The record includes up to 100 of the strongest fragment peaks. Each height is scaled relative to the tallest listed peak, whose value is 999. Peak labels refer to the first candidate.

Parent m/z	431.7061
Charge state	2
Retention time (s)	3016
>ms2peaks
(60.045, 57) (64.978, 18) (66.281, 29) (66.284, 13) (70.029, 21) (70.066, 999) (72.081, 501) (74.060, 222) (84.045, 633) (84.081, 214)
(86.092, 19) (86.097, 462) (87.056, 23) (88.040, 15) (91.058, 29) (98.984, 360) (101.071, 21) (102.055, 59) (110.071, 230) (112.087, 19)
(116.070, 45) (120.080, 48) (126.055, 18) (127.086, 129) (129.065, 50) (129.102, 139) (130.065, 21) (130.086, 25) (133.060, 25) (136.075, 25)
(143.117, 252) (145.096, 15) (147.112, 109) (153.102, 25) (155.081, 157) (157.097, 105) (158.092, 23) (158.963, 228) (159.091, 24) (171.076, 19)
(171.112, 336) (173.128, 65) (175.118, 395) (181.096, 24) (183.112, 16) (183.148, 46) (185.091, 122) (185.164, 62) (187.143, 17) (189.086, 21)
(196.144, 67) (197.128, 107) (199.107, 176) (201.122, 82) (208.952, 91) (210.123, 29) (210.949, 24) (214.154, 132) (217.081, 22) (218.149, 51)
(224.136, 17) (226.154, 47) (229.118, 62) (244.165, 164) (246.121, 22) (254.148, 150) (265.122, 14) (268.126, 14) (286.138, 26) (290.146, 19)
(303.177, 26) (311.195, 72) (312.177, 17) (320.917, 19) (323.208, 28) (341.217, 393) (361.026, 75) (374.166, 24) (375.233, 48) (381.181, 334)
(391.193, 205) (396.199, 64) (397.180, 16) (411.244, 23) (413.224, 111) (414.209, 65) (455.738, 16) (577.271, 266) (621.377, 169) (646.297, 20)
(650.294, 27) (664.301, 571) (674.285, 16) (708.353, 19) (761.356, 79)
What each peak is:
* 175.12 = y1
* 290.15 = y2
* 391.19 = y3
* 577.27 = y4
* 664.30 = y5
* 761.36 = y6
* 381.18 = y6++
* 199.11 = b2
* 286.14 = b3
* 158.09 = y1-NH3
* 374.17 = y3-NH3
* 646.30 = y5-H2O
* 181.10 = b2-H2O
* 268.13 = b3-H2O
* 74.06 = a1
* 171.11 = a2
* 60.05 = immonium S
* 70.07 = immonium P
* 88.04 = immonium D
* 112.09 = immonium R-NH3
* 159.09 = immonium W
Suggested sequence: TPSWTDR (prob. 99%)
Modified residues: none; Monoisotopic mass: 861.3981 Da; Matched intensity: 36%; Cleavages seen: 6 of 6; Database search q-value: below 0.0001

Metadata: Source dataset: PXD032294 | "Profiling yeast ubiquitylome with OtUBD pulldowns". Sample: Saccharomyces cerevisiae. The proteins had been digested by trypsin. MS used: Q Exactive.